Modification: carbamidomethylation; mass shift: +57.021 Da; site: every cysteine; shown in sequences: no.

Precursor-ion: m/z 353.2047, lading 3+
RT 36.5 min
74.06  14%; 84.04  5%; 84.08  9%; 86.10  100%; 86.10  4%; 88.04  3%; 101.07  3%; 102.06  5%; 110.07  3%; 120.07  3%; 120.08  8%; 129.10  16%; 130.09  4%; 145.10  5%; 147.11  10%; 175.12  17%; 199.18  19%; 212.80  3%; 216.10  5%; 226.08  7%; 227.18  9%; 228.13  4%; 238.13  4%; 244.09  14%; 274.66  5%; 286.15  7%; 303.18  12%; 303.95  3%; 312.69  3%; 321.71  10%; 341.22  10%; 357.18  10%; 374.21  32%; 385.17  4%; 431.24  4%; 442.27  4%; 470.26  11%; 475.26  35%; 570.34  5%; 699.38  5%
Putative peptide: LINELTAQR (99%)
PTMs: none
Calculated monoisotopic mass: 1056.5928 Da
Intensity explained: 78%
Residues the ladder does not order: none
Fragment annotation: 74.06 immonium T; 84.04 immonium E-H2O; 86.10 immonium L/I; 101.07 immonium Q; 102.06 immonium E; 175.12 y1; 199.18 a2; 216.10 internal-NE-CO; 226.08 internal-NE-H2O; 227.18 b2; 228.13 internal-IN; 238.13 y4++; 244.09 internal-NE; 286.15 y2-NH3; 303.18 y2; 341.22 b3; 357.18 internal-INE; 374.21 y3; 442.27 a4; 470.26 b4; 475.26 y4; 570.34 y5-H2O; 699.38 y6-H2O

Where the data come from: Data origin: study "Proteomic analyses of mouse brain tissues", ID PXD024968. organism=Mus musculus. The digesting enzyme was trypsin. For these measurements the instrument was Q Exactive HF and fragmentation was done by HCD.